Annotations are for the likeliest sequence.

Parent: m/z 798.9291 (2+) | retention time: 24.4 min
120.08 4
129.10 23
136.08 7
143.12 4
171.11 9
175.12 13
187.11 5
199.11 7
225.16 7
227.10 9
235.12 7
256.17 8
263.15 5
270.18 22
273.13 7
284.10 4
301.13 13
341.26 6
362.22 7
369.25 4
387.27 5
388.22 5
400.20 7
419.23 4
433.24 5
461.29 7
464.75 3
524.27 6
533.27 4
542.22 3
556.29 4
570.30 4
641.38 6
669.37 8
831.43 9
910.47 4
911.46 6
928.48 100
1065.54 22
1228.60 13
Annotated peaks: 175.12 [y1 +R], 387.27 [y3 +LV], 831.43 [y7], 928.48 [y8 +P], 464.75 [y8++], 1065.54 [y9 +H], 533.27 [y9++], 1228.60 [y10 +Y], 171.11 [b2 +IG], 270.18 [b3 +V], 369.25 [b4 +V], 669.37 [b6 +YH], 910.47 [y8-H2O], 911.46 [y8-NH3], 524.27 [y9-H2O++], 143.12 [a2], 341.26 [a4], 641.38 [a6], 235.12 [int(HP)], 256.17 [int(GVV)], 273.13 [int(YH-CO)], 301.13 [int(YH)], 400.20 [int(VYH)], 419.23 [int(GVVY)], 542.22 [int(PSNNE)], 136.08 [imm. Y]
Ranked matches:
1. IGVVYHPSNNELVR (confidence 0.99)
Modified residues: none
Precursor mass error: +1.0 ppm
Matched intensity: 76%
Bond coverage: 8 of 13
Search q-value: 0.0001
Observed mass: 1595.844 Da
Termini: one end was not made by the enzyme
Order not shown by the fragments: I1-G2, S8-E11, L12-V13

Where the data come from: Experimental condition: organism: Alternaria alternata; material: resting conidia. Digestion was done with trypsin. MS used: Q Exactive.